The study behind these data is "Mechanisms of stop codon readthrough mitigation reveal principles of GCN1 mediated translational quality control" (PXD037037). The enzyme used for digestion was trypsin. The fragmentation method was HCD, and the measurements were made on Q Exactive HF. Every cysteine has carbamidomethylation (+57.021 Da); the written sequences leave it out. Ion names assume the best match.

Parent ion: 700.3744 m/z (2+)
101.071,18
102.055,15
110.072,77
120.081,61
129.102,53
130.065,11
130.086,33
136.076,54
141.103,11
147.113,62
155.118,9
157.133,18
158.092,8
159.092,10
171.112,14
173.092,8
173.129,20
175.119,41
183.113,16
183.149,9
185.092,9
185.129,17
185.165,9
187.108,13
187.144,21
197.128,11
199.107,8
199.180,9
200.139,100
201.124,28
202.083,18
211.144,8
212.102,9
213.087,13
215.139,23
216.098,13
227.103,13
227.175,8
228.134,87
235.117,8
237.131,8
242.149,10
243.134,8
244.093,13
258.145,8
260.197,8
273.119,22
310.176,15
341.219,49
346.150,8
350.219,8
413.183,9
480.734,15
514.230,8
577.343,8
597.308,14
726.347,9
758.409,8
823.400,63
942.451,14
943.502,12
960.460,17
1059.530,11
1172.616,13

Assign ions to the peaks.
147.113 y1 +K; 310.176 y2 +Y; 597.308 y4 +WT; 726.347 y5 +E; 823.400 y6 +P; 960.460 y7 +H; 480.734 y7(2+); 1059.530 y8 +V; 1172.616 y9 +L; 228.134 b2 +NI; 341.219 b3 +L; 577.343 b5 +VH; 129.102 y1-H2O; 130.086 y1-NH3; 942.451 y7-H2O; 200.139 a2; 199.107 PE-CO internal; 199.180 IL-CO internal; 227.103 PE internal; 227.175 IL internal; 235.117 HP internal; 350.219 LVH internal; 413.183 PEW internal; 514.230 PEWT internal; 102.055 imm E; 110.072 imm H; 136.076 imm Y; 159.092 imm W

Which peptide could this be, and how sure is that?
* NILVHPEWTYK: 99%

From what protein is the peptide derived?
Mitochondrial import inner membrane translocase subunit TIM50 (scpl-4, Q22647, Caenorhabditis elegans), residues 256 to 266.

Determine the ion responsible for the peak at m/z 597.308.
m/z 597.308 is assigned as y4, that is, the last 4 residues (WTYK), charge 1+.

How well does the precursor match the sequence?
The m/z should be 700.3721 in theory, so the error is +3.3 ppm.

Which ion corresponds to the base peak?
That's a2 at m/z 200.139, in other words the first 2 residues (NI), charge 1+, minus CO.